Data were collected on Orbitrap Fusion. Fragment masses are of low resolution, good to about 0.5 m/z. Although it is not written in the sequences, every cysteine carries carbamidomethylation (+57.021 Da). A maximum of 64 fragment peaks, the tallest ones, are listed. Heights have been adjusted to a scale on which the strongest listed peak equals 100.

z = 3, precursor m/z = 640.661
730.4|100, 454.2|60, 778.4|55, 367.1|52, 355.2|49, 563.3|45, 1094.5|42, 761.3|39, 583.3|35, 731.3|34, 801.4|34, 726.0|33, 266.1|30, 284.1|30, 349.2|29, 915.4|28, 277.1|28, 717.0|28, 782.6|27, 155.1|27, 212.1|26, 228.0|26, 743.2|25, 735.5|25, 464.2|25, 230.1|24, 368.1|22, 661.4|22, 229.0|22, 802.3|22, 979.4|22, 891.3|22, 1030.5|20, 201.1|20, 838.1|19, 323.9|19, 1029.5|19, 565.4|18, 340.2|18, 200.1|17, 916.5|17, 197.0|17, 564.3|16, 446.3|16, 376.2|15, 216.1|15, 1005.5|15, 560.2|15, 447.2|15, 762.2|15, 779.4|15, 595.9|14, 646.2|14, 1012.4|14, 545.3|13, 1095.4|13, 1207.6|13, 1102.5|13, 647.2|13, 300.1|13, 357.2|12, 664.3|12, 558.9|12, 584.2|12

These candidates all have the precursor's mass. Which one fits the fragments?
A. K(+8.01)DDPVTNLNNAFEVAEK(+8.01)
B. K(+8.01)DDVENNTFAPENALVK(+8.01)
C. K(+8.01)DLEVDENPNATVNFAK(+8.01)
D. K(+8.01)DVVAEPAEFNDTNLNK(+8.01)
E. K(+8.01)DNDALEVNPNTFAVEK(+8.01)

A.

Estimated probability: 99%
Peak annotations:
- y1, 155.1
- y2-H2O, 266.1
- y2, 284.1
- b3-H2O, 349.2
- y3, 355.2
- b3, 367.1
- b8++ or b4-H2O, 446.3
- y4, 454.2
- b4, 464.2
- b5-H2O, 545.3
- b10++, 560.2
- b5, 563.3
- b5 iso1, 564.3
- y5, 583.3
- y5 iso1, 584.2
- b11++, 595.9
- b6-H2O, 646.2
- b6, 664.3
- y6, 730.4
- y6 iso1, 731.3
- b7, 778.4
- b7 iso1, 779.4
- y7, 801.4
- y7 iso1, 802.3
- b8, 891.3
- y8, 915.4
- y8 iso1, 916.5
- b9, 1005.5
- y9, 1029.5